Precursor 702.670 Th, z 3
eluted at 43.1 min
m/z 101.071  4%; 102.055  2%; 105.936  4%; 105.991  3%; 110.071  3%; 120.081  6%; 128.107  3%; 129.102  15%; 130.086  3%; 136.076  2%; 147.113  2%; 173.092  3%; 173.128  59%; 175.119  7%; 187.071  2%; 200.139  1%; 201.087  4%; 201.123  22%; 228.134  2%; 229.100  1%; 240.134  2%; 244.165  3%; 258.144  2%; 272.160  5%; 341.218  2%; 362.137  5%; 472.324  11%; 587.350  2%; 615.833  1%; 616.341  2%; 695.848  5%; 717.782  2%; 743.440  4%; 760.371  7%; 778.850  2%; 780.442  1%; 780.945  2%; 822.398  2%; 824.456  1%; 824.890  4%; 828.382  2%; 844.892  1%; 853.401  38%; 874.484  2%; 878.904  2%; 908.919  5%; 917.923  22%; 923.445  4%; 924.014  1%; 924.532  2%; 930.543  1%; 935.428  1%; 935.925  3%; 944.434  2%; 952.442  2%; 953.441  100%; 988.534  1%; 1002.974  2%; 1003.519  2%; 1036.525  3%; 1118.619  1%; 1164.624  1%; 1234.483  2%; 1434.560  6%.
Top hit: TVAEGEEC(cam)AREMGVDIIAR (99%)
Chemical formula: C85H144N26O32S2
Intensity explained: 75%
Bond coverage: 14 of 18
Protein match: Caveolae-associated protein 4 (CAVIN4, Q5BKX8)
Residues: 281-299
Protein's organism: Homo sapiens
Fragment annotation:
m/z 101.071  4% = ?; 102.055  2% = imm E; 105.936  4% = ?; 105.991  3% = ?; 110.071  3% = ?; 120.081  6% = ?; 128.107  3% = ?; 129.102  15% = ?; 130.086  3% = ?; 136.076  2% = ?; 147.113  2% = ?; 173.092  3% = int AE-CO; 173.128  59% = a2; 175.119  7% = y1; 187.071  2% = int EG; 200.139  1% = ?; 201.087  4% = int AE; 201.123  22% = b2; 228.134  2% = ?; 229.100  1% = ?; 240.134  2% = ?; 244.165  3% = a3; 258.144  2% = ?; 272.160  5% = b3; 341.218  2% = ?; 362.137  5% = ?; 472.324  11% = y4; 587.350  2% = y5; 615.833  1% = y11^2; 616.341  2% = ?; 695.848  5% = y12^2; 717.782  2% = ?; 743.440  4% = y7; 760.371  7% = y13^2; 778.850  2% = ?; 780.442  1% = ?; 780.945  2% = ?; 822.398  2% = ?; 824.456  1% = ?; 824.890  4% = y14^2; 828.382  2% = ?; 844.892  1% = y15-NH3^2; 853.401  38% = y15^2; 874.484  2% = y8; 878.904  2% = ?; 908.919  5% = y16-H2O^2; 917.923  22% = y16^2; 923.445  4% = ?; 924.014  1% = ?; 924.532  2% = ?; 930.543  1% = ?; 935.428  1% = ?; 935.925  3% = ?; 944.434  2% = y17-H2O^2; 952.442  2% = ?; 953.441  100% = y17^2; 988.534  1% = ?; 1002.974  2% = y18^2; 1003.519  2% = y9; 1036.525  3% = ?; 1118.619  1% = ?; 1164.624  1% = ?; 1234.483  2% = ?; 1434.560  6% = ?.

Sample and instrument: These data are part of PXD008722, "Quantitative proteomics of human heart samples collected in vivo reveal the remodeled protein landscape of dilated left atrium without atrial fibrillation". Taxon: Homo sapiens. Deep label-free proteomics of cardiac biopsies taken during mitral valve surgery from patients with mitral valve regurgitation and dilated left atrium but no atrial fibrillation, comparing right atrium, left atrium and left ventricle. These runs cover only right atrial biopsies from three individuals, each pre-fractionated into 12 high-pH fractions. Sample conditions: material: right atrium biopsy; clinical group: mitral valve regurgitation; fraction: 11. Digestion of the proteins employed trypsin. Acquired on Q Exactive with HCD.